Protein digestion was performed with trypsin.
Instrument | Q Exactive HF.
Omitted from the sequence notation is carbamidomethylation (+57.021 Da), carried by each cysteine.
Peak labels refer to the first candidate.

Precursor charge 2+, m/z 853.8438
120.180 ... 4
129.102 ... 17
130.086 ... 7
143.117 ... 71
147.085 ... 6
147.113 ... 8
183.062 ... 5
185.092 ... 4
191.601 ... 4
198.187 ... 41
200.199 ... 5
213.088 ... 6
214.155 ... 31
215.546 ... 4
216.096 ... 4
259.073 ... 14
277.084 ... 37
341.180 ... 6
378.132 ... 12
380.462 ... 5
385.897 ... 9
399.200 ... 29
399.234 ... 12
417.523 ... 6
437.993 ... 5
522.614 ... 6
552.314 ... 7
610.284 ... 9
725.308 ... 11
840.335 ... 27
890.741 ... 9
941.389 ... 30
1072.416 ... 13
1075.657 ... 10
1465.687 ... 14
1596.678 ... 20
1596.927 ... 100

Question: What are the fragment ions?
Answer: 129.102 y1-H2O | 130.086 y1-NH3 | 147.113 y1 | 213.088 b2-CH4SO | 259.073 b2-H2O | 277.084 b2 | 378.132 b3 | 610.284 y5 | 725.308 y6 | 840.335 y7 | 941.389 y8 | 1072.416 y9

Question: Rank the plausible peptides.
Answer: M(+15.99)ETGSIMTN(+0.98)DNDFSK [98%]

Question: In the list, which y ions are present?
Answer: y1, y5, y6, y7, y8 and y9.